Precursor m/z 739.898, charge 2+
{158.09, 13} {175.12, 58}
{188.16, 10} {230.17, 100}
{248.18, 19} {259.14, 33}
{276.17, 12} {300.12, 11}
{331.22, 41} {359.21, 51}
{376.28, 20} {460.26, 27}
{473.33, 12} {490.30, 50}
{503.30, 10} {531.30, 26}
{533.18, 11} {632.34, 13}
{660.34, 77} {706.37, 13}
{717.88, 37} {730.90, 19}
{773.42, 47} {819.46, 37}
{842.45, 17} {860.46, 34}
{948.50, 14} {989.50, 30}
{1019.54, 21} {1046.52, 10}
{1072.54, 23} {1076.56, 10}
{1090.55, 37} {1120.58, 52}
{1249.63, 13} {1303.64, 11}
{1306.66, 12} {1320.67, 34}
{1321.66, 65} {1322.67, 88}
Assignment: [+229.1629]-ETAELSETLTR (99%)
Calculated monoisotopic mass: 1477.7827 Da; Backbone bonds with an ion: 10 of 10; Source protein: Phostensin (PPP1R18, Q6NYC8); Residues: 291-301; Species: Homo sapiens
Interpreted peaks: 158.09 y1-NH3; 175.12 y1; 230.17 cleaved tag; 259.14 y2-NH3; 276.17 y2; 331.22 a1; 359.21 b1; 460.26 b2; 490.30 y4; 503.30 a3; 531.30 b3; 632.34 a4; 660.34 b4; 706.37 y6; 730.90 precursor-H2O^2; 773.42 b5; 819.46 y7; 842.45 b6-H2O; 860.46 b6; 948.50 y8; 989.50 b7; 1019.54 y9; 1072.54 b8-H2O; 1090.55 b8; 1120.58 y10

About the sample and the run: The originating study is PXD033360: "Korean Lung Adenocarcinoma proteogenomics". Derived from Homo sapiens. The sample: material: lung tissue; clinical group: never-smoker lung adenocarcinoma without EGFR or ALK alteration; extract: tryptic peptides, high-pH reversed-phase fraction, global proteome; fraction: 13. Proteolysis was carried out with trypsin. Fragmentation was carried out by HCD, with Q Exactive as the instrument.